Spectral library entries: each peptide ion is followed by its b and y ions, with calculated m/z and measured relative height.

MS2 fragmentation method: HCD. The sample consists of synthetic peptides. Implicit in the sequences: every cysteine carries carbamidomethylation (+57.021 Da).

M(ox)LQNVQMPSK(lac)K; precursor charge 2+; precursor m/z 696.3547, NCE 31
	531.314 <999> (y4)
	662.354 <346> (y5)
	1003.524 <305> (y8)
	389.185 <282> (b3)
	790.413 <271> (y6)
	623.302 <190> (b10^2)
	147.113 <182> (y1)
	503.228 <171> (b4)
	602.297 <130> (b5)
	1131.583 <125> (y9)
	261.127 <122> (b2)
	347.229 <118> (y2)
	889.481 <83> (y7)
	434.261 <75> (y3)
	566.295 <52> (y9^2)
	1244.667 <28> (y10)
	861.396 <11> (b7)
	1045.480 <8> (b9)

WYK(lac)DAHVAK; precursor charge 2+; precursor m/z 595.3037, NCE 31
	840.457 <999> (y7)
	218.150 <570> (y2)
	147.113 <557> (y1)
	1003.521 <552> (y8)
	525.314 <392> (y5)
	640.341 <340> (y6)
	454.277 <240> (y4)
	317.218 <205> (y3)
	502.264 <170> (y8^2)
	350.150 <157> (b2)
	550.266 <106> (b3)
	420.732 <81> (y7^2)
	972.457 <41> (b7)
	263.161 <20> (y5^2)
	1043.495 <16> (b8)
	486.732 <12> (b7^2)

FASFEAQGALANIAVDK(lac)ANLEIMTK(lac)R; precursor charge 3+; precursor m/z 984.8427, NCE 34
	930.498 <999> (y15^2)
	1076.577 <746> (y8)
	849.450 <657> (y6)
	1147.614 <633> (y9)
	1462.757 <492> (y11)
	175.119 <458> (y1)
	720.407 <448> (y5)
	607.323 <405> (y4)
	962.534 <308> (y7)
	476.283 <297> (y3)
	1347.730 <221> (y10)
	873.477 <185> (y14^2)
	1561.825 <173> (y12)
	1632.863 <161> (y13)
	375.235 <156> (y2)
	909.410 <155> (b9)
	306.145 <154> (b3)
	1207.574 <149> (b12)
	1093.531 <139> (b11)
	1022.494 <139> (b10)
	838.373 <132> (b8)
	219.113 <121> (b2)
	1052.539 <119> (b20^2)

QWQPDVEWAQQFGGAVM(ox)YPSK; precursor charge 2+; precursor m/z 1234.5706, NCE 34
	331.198 <999> (y3)
	315.145 <549> (b2)
	443.204 <446> (b3)
	494.261 <283> (y4)
	641.296 <269> (y5)
	925.445 <232> (y9)
	234.145 <166> (y2)
	147.113 <145> (y1)
	868.423 <131> (y8)

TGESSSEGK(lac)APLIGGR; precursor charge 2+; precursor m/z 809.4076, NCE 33
	612.383 <999> (y6)
	940.557 <929> (y9)
	683.420 <727> (y7)
	289.162 <559> (y3)
	1156.632 <492> (y11)
	1069.600 <389> (y10)
	1243.664 <350> (y12)
	1330.696 <270> (y13)
	159.076 <221> (b2)
	288.119 <189> (b3)
	883.536 <182> (y8)
	175.119 <172> (y1)
	402.246 <160> (y4)
	375.151 <89> (b4)
	232.140 <77> (y2)
	515.330 <36> (y5)
	935.395 <27> (b9)
	1006.432 <25> (b10)

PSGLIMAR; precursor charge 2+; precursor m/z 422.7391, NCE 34
	747.418 <999> (y7)
	660.386 <402> (y6)
	175.119 <357> (y1)
	490.281 <186> (y4)
	242.114 <118> (b3)
	185.092 <98> (b2)
	377.197 <97> (y3)
	603.365 <60> (y5)
	246.156 <52> (y2)
	355.198 <29> (b4)
	468.282 <9> (b5)

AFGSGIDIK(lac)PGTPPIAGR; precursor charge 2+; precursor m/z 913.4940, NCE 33
	865.489 <999> (y9)
	1065.605 <285> (y10)
	610.367 <283> (y6)
	1293.716 <181> (y12)
	1178.689 <89> (y11)
	768.436 <57> (y8)
	648.299 <54> (b7)
	175.119 <50> (y1)
	219.113 <42> (b2)
	303.178 <39> (y3)
	513.314 <31> (y5)
	232.140 <30> (y2)
	533.272 <24> (b6)
	420.188 <23> (b5)
	961.499 <20> (b9)
	1463.822 <20> (y14)
	1607.875 <19> (y16)
	761.383 <19> (b8)
	363.166 <15> (b4)
	711.415 <13> (y7)
	276.134 <10> (b3)

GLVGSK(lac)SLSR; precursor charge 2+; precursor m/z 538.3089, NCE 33
	806.437 <999> (y7)
	905.505 <279> (y8)
	171.113 <197> (b2)
	749.415 <180> (y6)
	462.267 <163> (y4)
	175.119 <139> (y1)
	662.383 <106> (y5)
	375.235 <102> (y3)
	262.151 <96> (y2)
	453.256 <67> (y8^2)
	270.181 <31> (b3)
	403.722 <28> (y7^2)
	375.211 <26> (y6^2)
	331.695 <12> (y5^2)
	327.203 <10> (b4)

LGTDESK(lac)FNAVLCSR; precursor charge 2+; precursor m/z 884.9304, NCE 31
	175.119 <999> (y1)
	387.187 <760> (b4)
	262.151 <601> (y2)
	171.113 <494> (b2)
	272.160 <469> (b3)
	516.230 <208> (b5)
	1135.527 <198> (b10)
	603.262 <171> (b6)
	803.378 <153> (b7)
	797.875 <131> (b14^2)
	1166.599 <131> (y9)
	1064.490 <87> (b9)
	1234.595 <46> (b11)
	1598.748 <18> (y13)
	1655.769 <10> (y14)